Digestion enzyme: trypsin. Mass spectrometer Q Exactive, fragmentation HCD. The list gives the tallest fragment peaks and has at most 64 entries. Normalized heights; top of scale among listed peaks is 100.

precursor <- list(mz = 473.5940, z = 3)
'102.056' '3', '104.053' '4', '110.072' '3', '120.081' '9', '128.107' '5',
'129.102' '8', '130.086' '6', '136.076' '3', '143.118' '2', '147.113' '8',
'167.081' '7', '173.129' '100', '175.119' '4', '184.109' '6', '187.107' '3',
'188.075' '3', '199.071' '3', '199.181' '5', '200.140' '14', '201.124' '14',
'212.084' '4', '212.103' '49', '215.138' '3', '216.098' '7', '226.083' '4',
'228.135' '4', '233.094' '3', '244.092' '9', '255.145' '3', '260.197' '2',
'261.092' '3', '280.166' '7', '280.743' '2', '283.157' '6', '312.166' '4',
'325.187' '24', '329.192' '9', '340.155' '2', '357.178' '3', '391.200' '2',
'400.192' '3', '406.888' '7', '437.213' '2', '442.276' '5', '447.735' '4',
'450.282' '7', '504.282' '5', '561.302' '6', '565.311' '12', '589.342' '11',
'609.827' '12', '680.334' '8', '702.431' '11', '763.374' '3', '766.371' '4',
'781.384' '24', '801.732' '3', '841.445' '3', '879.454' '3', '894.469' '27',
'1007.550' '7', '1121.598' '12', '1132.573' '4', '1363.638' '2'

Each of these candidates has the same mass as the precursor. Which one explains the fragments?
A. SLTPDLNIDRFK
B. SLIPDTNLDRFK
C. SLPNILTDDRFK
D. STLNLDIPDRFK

Chosen: C (SLPNILTDDRFK).

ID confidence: confident
Peak annotations:
y1+ 147.113
y3+ 450.282
y4+ 565.311
y4++ 283.157
y5+ 680.334
y6+ 781.384
y6++ 391.200
y7+ 894.469
y7++ 447.735
y8+ 1007.550
y8++ 504.282
y9+ 1121.598
y9++ 561.302
y10++ 609.827
y10+++ 406.888
b2+ 201.124
y1-H2O+ 129.102
y1-NH3+ 130.086
y6-H2O+ 763.374
b3-H2O+ 280.166
a2+ 173.129
int. PN-CO 184.109
int. NI-CO 200.140
int. PN 212.103
int. LT 215.138
int. NI 228.135
int. LPN 325.187
F immonium 120.081